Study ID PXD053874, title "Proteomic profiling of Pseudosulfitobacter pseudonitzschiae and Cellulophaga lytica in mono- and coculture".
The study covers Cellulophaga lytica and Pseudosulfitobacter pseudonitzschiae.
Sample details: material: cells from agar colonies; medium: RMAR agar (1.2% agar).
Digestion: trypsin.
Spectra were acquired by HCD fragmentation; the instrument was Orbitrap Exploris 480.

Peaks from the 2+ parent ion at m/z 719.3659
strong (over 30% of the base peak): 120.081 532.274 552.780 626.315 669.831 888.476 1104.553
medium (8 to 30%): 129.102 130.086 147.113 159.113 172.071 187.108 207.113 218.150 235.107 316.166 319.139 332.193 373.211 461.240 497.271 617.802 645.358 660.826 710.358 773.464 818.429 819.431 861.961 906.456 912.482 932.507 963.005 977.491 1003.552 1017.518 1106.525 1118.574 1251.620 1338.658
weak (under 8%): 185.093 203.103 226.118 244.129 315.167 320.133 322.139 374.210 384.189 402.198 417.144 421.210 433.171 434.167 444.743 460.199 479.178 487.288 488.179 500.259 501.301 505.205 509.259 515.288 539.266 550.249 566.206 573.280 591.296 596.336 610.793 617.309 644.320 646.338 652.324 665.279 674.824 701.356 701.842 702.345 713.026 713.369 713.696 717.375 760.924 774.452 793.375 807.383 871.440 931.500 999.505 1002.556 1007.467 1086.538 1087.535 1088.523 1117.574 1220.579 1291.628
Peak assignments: 120.081 imm(F), 129.102 y1-H2O, 130.086 y1-NH3, 147.113 y1, 159.113 a2, 187.108 b2, 207.113 internal-SF-CO, 218.150 y2, 235.107 internal-SF, 244.129 internal-DK, 315.167 y3-NH3, 316.166 b3-H2O, 322.139 internal-SFS, 332.193 y3, 421.210 b4, 444.743 y8++, 461.240 y4, 479.178 internal-FSED, 500.259 y9-H2O++, 509.259 y9++, 532.274 y5, 550.249 b5, 552.780 y10++, 610.793 b11++, 617.309 y11-H2O++, 617.802 y11-NH3++, 626.315 y11++, 645.358 y6, 660.826 y12-H2O++, 665.279 b6, 669.831 y12++, 710.358 precursor-H2O++, 793.375 b7, 888.476 y8, 906.456 b8, 977.491 b9, 999.505 y9-H2O, 1017.518 y9, 1086.538 y10-H2O, 1087.535 y10-NH3, 1088.523 b10-H2O, 1104.553 y10, 1106.525 b10, 1220.579 b11, 1251.620 y11, 1291.628 b12, 1338.658 y12
Candidate peptides:
  VSFSEDKIAENAK (high, 99%)
Theoretical neutral mass: 1436.7147 Da; Precursor mass error: +1.8 ppm; Stretches of unproven order: none